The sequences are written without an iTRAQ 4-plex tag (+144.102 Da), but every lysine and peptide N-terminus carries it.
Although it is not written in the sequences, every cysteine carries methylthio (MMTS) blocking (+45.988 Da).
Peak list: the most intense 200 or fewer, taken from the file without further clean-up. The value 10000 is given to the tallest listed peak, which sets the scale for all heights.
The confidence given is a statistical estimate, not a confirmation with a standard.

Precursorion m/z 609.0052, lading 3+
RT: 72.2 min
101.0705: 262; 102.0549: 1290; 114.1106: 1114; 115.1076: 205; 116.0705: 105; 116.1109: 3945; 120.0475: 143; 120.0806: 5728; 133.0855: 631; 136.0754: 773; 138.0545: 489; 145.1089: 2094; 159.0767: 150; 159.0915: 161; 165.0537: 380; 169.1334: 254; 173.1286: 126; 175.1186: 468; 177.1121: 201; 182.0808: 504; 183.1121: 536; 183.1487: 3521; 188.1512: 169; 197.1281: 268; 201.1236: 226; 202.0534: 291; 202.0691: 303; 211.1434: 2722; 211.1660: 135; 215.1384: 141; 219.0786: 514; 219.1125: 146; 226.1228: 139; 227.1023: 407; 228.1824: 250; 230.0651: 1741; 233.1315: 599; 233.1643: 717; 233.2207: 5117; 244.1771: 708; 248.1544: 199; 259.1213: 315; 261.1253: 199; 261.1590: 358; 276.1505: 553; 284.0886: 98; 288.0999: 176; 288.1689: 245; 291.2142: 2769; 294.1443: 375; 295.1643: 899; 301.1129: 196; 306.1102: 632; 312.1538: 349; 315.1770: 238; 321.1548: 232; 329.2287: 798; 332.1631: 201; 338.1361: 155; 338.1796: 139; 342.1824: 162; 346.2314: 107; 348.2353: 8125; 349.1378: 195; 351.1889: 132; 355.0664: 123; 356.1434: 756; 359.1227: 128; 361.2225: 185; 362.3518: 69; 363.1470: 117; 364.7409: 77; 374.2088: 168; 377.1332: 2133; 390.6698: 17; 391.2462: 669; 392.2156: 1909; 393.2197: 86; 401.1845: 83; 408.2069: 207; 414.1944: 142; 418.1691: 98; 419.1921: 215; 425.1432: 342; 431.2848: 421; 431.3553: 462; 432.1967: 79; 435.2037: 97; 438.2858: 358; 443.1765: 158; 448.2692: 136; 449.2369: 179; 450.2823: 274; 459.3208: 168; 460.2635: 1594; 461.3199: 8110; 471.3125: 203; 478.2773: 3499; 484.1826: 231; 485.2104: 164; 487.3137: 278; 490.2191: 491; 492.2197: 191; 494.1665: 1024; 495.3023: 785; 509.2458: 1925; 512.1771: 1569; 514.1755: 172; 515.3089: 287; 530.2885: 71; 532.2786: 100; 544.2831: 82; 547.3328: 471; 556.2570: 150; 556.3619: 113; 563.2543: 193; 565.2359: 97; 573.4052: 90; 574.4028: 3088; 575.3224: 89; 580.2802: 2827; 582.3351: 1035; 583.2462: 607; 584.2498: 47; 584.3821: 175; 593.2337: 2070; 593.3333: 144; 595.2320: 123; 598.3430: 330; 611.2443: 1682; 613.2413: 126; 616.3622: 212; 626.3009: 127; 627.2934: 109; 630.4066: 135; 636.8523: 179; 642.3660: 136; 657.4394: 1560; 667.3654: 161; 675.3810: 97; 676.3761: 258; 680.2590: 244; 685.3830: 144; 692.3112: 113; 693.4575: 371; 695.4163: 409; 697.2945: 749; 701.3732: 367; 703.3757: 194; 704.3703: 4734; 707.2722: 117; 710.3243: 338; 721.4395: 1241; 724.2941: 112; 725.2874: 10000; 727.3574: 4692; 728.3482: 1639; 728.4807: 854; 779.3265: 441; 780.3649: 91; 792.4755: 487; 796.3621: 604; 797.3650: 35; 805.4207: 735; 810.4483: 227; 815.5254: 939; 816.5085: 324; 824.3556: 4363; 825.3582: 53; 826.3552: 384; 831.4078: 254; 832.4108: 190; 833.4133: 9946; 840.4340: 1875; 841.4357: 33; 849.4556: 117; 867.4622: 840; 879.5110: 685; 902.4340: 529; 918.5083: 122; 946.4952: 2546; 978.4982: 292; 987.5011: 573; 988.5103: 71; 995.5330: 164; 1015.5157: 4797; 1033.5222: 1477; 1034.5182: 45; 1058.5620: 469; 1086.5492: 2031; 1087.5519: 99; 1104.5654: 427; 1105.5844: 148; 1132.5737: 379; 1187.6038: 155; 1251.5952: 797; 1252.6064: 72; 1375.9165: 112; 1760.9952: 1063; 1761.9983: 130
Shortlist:
1. VFSPEEISAM(ox)ILGK	99%
Calculated mass: 1823.9947 Da
Matched intensity: 49%
Bond coverage: 12 of 13
Order taken from the database: P4-E5
Annotation: 102.0549 imm E | 114.1106 tag reporter | 115.1076 tag reporter | 116.1109 tag reporter | 120.0806 imm F | 145.1089 whole tag | 159.0767 int(SA) | 173.1286 int(IS-CO) | 183.1121 int(IS-H2O) | 201.1236 int(IS) | 219.0786 int(AM(ox)) | 227.1023 int(PE) | 233.1315 int(M(ox)I-CO) | 244.1771 b1 | 261.1253 int(M(ox)I) | 288.0999 int(SAM(ox)-H2O) | 291.2142 y1 | 306.1102 int(SAM(ox)) | 332.1631 int(AM(ox)I) | 338.1361 int(PEE-H2O) | 348.2353 y2 | 356.1434 int(PEE) | 361.2225 y5^2+ | 374.2088 int(M(ox)IL) | 391.2462 b2 | 419.1921 int(ISAM(ox)) | 443.1765 int(SPEE) | 450.2823 a3 | 460.2635 b3-H2O | 461.3199 y3 | 478.2773 b3 | 556.2570 int(PEEIS) | 574.4028 y4 | 627.2934 int(PEEISA) | 657.4394 y5-CH4SO | 676.3761 a5 | 704.3703 b5 | 721.4395 y5 | 728.4807 y6-CH4SO | 792.4755 y6 | 805.4207 a6 | 833.4133 b6 | 879.5110 y7 | 918.5083 a7 | 946.4952 b7 | 1015.5157 b8-H2O | 1033.5222 b8 | 1034.5182 b8 isotope | 1086.5492 b9-H2O | 1087.5519 b9-H2O isotope | 1104.5654 b9 | 1187.6038 b10-CH4SO | 1251.5952 b10 | 1252.6064 b10 isotope

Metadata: Organisms in this study: Triticum aestivum and Triticum turgidum subsp. durum. Amylase/trypsin inhibitors (ATIs) were silenced in common wheat (Bobwhite, by RNAi) and durum wheat (Svevo, by CRISPR-Cas9 editing), and controls and silenced lines were compared by several LC-MS/MS quantitation approaches. In this iTRAQ dataset each durum or common wheat repetition combined the control cultivar (two channels) and one silenced line (two channels) in a 4-plex, fractionated into 12 high-pH fractions. Sample details: material: wholemeal flour (grain); extract: total extractable protein (50% 1-propanol, Tris-HCl, DTT), tryptic peptides; itraq mix: control cultivar (114, 116) and ATI-silenced line (115, 117). Protease for the digest: trypsin. The experiment used Q Exactive HF as its mass spectrometer.